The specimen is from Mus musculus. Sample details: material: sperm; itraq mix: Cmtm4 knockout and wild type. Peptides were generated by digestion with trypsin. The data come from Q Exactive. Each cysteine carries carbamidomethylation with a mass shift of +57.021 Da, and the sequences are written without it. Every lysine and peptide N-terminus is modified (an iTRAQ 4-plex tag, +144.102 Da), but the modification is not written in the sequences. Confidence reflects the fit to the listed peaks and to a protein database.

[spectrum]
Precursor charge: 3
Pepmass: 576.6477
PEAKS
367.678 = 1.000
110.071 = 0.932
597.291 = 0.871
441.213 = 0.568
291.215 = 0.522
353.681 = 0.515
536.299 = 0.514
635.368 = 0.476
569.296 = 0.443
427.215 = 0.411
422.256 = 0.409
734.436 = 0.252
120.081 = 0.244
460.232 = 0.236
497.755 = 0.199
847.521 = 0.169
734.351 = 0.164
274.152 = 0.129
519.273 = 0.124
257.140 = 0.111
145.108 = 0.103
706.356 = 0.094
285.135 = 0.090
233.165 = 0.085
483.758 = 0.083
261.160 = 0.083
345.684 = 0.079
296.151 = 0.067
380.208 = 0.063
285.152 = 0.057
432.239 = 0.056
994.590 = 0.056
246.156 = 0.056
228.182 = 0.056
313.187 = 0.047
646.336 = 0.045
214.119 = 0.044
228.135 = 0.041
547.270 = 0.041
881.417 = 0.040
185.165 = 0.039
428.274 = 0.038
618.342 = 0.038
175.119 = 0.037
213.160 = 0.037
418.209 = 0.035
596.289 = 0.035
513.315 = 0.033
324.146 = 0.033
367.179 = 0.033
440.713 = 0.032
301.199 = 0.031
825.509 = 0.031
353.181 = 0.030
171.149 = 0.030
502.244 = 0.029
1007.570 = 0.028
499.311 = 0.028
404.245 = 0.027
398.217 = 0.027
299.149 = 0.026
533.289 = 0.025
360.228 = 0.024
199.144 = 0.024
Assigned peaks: 110.071 immonium H, 120.081 immonium F, 145.108 intact tag, 171.149 int(VV-CO), 185.165 int(LV-CO), 199.144 int(VV), 213.160 int(LV), 214.119 int(VN), 233.165 int(FL-CO), 246.156 a1+, 257.140 int(HF-CO), 261.160 int(FL), 274.152 b1+, 285.135 int(HF), 291.215 y1+, 296.151 int(WH-CO), 299.149 b3++, 313.187 int(VVN), 324.146 int(WH), 360.228 int(FLV), 367.678 b4++, 398.217 int(HFL), 404.245 y2-H2O+, 422.256 y2+, 432.239 a2+, 441.213 b5++, 460.232 b2+, 497.755 b6++, 519.273 y3-NH3+, 536.299 y3+, 569.296 a3+, 597.291 b3+, 618.342 y4-NH3+, 635.368 y4+, 706.356 a4+, 734.351 b4+, 734.436 y5+, 847.521 y6+, 881.417 b5+, 994.590 y7+
Sequence: EWHHFLVVNMK
Estimated confidence: 0.99
Chemical formula: C76[13C]6H122N20[15N]2O17S
Calculated mass: 1726.9221 Da
Error: -0.5 ppm
Explained intensity: 82%
Cleavages seen: 10 of 10
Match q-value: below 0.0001